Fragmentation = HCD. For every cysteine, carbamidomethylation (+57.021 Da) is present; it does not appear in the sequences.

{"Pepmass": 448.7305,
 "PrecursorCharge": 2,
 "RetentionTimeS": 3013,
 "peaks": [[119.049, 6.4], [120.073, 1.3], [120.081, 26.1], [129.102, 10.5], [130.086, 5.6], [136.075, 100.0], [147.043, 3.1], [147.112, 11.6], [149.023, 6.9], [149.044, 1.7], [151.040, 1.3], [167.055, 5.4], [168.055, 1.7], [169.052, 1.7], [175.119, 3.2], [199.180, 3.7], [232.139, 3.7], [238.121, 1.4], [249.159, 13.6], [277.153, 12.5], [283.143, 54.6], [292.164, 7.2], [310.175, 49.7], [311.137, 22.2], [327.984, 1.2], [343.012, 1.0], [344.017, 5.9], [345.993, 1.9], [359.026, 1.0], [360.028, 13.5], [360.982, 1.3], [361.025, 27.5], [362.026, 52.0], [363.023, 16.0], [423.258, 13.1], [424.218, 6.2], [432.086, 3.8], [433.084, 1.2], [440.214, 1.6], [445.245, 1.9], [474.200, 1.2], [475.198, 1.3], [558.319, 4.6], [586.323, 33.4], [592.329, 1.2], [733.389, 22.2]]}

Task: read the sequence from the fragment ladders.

The uncharged mass of the precursor at m/z 448.7305 (2+) is 895.446 Da.

y-ion series, C-terminus onward, starting at 19.018 (water plus a proton):
y1 147.112: +128.094 = K
y2 310.175: +163.063 = Y
y3 423.258: +113.083 = L/I
y4 586.323: +163.065 = Y
y5 733.389: +147.066 = F
From: last y ion; to: whole peptide (MH+); difference: 163.06 = Y

Here is the b series, read from the N-terminus and starting from a proton (1.007):
b2 311.137: +310.130 = a gap that could be F + Y
b3 474.200: +163.063 = Y
The last b ion falls 404.24 short of MH+ minus water, which corresponds to residues not identified by this step

The matching sequence is YFYIYK, which has a calculated mass of 895.448 Da. The masses do not tell L from I, so that choice is not read from the ladders.

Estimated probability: 0.98
Interpreted peaks: 147.11 (y1); 310.18 (y2); 423.26 (y3); 586.32 (y4); 733.39 (y5); 311.14 (b2); 474.20 (b3); 129.10 (y1-H2O); 130.09 (y1-NH3); 292.16 (y2-H2O); 283.14 (a2); 440.21 (p-NH3(2+)); 249.16 (YI-CO internal); 277.15 (YI internal); 424.22 (FYI internal); 120.08 (F immonium); 136.08 (Y immonium)